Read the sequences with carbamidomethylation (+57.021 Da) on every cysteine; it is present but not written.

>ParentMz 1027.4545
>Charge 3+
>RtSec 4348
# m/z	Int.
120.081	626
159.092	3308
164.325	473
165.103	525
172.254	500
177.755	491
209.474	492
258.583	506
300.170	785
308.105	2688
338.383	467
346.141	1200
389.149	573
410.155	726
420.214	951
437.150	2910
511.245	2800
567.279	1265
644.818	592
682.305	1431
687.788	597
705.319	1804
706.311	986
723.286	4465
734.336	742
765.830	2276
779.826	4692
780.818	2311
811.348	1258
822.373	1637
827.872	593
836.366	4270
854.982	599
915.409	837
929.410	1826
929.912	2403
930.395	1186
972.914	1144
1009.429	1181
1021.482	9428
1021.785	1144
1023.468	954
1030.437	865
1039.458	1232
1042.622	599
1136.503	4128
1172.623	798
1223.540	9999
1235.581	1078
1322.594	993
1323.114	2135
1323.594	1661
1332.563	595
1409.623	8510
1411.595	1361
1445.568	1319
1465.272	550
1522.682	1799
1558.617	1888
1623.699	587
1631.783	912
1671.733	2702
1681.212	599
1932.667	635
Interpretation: FCEPPTHGLMCDLLWSDPLEDFGSEK
Posterior probability: 99%
Next best: none found
Precursor error: +0.5 ppm
Share of listed intensity explained: 69%
Bonds covered: 13 of 25
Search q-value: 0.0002
Source protein: Serine/threonine-protein phosphatase 2B catalytic subunit (ppb1, Q12705)
Taxon: Schizosaccharomyces pombe
Neutral mass: 3079.342 Da
Stretches of unproven order: F1-C2, P4-L9, M10-D12, P18-L19, G23-K26
Marked peaks:
- 120.081: imm F
- 159.092: imm W
- 300.170: internal LW
- 308.105: b2+
- 389.149: internal CDL
- 420.214: y4+
- 437.150: b3+
- 511.245: y9++
- 567.279: y5+
- 682.305: y6+
- 705.319: y12++
- 723.286: b12++
- 779.826: b13++
- 811.348: y7+
- 836.366: b14++
- 929.410: b15++
- 929.912: b15++ M+1
- 972.914: b16++
- 1021.482: y9+
- 1021.785: precursor-NH3+++
- 1030.437: b17++
- 1039.458: b9+
- 1136.503: y10+
- 1223.540: y11+
- 1322.594: y23++
- 1409.623: y12+
- 1445.568: b12+
- 1671.733: b14+

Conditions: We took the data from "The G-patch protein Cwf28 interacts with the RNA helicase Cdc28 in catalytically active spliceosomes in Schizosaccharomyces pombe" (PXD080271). The sample material stems from Schizosaccharomyces pombe. The sample: strain: h- cwf28-TAP::KanMX4; genotype: Cwf28 C-terminally TAP-tagged; material: tandem affinity purification eluate from cells; treatment: bait: Cwf28-TAP; medium: YE + 5S, 32 °C; extract: tandem affinity purification, tryptic digest. For digestion, trypsin was used. Mass spectrometer LTQ Orbitrap Elite, fragmentation HCD.